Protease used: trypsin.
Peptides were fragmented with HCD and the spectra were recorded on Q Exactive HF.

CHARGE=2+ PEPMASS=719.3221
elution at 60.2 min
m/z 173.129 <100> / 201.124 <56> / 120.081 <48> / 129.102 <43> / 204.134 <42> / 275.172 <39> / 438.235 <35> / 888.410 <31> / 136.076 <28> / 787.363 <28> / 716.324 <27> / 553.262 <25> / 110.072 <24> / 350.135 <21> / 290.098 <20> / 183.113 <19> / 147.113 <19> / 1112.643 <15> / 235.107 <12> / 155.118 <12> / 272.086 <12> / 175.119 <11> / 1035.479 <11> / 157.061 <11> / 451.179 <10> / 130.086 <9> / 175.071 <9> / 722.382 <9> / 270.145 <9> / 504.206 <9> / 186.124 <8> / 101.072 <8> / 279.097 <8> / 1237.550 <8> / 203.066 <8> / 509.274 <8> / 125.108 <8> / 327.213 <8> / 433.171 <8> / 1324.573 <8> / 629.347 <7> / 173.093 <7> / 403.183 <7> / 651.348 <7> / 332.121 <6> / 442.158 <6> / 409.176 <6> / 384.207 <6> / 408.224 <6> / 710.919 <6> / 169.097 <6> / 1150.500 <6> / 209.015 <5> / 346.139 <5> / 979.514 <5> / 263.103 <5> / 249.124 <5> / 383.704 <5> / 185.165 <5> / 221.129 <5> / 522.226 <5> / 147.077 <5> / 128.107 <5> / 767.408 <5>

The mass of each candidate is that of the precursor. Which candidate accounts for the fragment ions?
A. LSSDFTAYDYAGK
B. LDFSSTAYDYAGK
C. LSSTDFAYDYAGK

The answer is A.

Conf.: very high
Fragment annotation: 120.081 -> imm F | 129.102 -> y(1)-H2O | 130.086 -> y(1)-NH3 | 136.076 -> imm Y | 147.077 -> int. SS-CO | 147.113 -> y(1) | 157.061 -> int. SS-H2O | 173.093 -> int. TA | 173.129 -> a(2) | 175.071 -> int. SS | 183.113 -> b(2)-H2O | 186.124 -> y(2)-H2O | 201.124 -> b(2) | 203.066 -> int. SD | 204.134 -> y(2) | 221.129 -> int. FT-CO | 235.107 -> int. AY | 249.124 -> int. FT | 263.103 -> int. DF | 270.145 -> b(3)-H2O | 272.086 -> int. SSD-H2O | 275.172 -> y(3) | 279.097 -> int. YD | 290.098 -> int. SSD | 350.135 -> int. SDF | 403.183 -> b(4) | 438.235 -> y(4) | 442.158 -> int. YDY | 451.179 -> int. SDFT | 553.262 -> y(5) | 716.324 -> y(6) | 787.363 -> y(7) | 888.410 -> y(8) | 1035.479 -> y(9) | 1150.500 -> y(10) | 1237.550 -> y(11) | 1324.573 -> y(12)
Likely interfering peptide: TVEGAGSIAAATGFGK (2+), giving 408.224 -> y(4) | 509.274 -> y(5) | 651.348 -> y(7) | 722.382 -> y(8)